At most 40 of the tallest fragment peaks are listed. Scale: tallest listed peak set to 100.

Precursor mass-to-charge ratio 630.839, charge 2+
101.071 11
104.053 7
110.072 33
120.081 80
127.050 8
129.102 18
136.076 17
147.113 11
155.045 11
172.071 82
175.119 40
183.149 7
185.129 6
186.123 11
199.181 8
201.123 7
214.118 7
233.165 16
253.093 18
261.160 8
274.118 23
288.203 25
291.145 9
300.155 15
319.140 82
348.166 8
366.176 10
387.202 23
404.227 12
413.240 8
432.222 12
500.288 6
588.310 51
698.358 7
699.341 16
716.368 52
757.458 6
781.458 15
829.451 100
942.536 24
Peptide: GNFILQGNEIR - near certain, 99%
Calculated mass: 1259.6622 Da; Cleavages seen: 7 of 10; Residues the ladder does not order: G1-N2, G7-E9
Matched peaks: 101.071 immonium Q, 120.081 immonium F, 155.045 b2-NH3, 172.071 b2, 175.119 y1, 233.165 FI-CO internal, 261.160 FI internal, 288.203 y2, 291.145 a3, 319.140 b3, 404.227 a4, 432.222 b4, 588.310 y5, 698.358 y6-H2O, 699.341 y6-NH3, 716.368 y6, 829.451 y7, 942.536 y8

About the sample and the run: This one is from Salmonella enterica subsp. enterica serovar Cerro. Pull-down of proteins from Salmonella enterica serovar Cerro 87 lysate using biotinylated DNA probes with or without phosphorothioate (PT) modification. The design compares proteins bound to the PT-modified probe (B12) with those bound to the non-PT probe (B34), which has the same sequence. The protease used was trypsin. Measurements were performed with Q Exactive as the instrument.